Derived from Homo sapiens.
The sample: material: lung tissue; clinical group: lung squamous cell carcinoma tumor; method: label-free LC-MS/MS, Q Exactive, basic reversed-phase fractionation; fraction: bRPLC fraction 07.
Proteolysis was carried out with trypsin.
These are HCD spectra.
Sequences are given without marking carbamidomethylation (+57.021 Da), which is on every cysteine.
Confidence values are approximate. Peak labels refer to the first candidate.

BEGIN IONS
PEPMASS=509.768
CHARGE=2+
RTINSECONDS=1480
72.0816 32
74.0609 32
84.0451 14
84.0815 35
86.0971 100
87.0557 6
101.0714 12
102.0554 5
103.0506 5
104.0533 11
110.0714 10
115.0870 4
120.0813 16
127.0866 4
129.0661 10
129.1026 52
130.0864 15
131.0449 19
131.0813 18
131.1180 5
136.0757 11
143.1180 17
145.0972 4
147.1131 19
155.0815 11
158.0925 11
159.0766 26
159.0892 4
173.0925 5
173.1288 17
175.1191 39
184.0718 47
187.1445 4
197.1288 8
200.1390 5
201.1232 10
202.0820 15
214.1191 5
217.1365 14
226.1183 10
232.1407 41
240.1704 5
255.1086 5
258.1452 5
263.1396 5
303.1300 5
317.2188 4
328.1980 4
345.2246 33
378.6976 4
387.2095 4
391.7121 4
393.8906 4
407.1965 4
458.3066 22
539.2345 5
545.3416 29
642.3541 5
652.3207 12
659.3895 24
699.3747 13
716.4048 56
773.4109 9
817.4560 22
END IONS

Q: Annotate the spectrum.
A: y1 +R (175.1191), y2 +G (232.1407), y3 +L (345.2246), y4 +I (458.3066), y5 +S (545.3416), y6 +N (659.3895), y7 +G (716.4048), y8 +T (817.4560), b1 +(carb)-S (131.0449), b2 +A (202.0820), b3 +T (303.1300), y1-NH3 (158.0925), y3-NH3 (328.1980), y6-NH3 (642.3541), y7-NH3 (699.3747), b2-H2O (184.0718), a1 (103.0506), int. TG-CO (131.0813), int. AT-CO (145.0972), int. AT-H2O (155.0815), int. TG (159.0766), int. AT (173.0925), int. SI-CO (173.1288), int. SI (201.1232), imm T (74.0609), imm L/I (86.0971), imm N (87.0557)

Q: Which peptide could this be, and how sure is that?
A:
- (carb)-SATGNSILGR (99%)

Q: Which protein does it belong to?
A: GTPase IMAP family member 4 (GIMAP4, Q9NUV9), residues 44 to 53; the same sequence is also encoded elsewhere (other genes: 1).

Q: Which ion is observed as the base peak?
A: The signal at m/z 86.0971 corresponds to imm L/I, namely the immonium ion of leucine or isoleucine.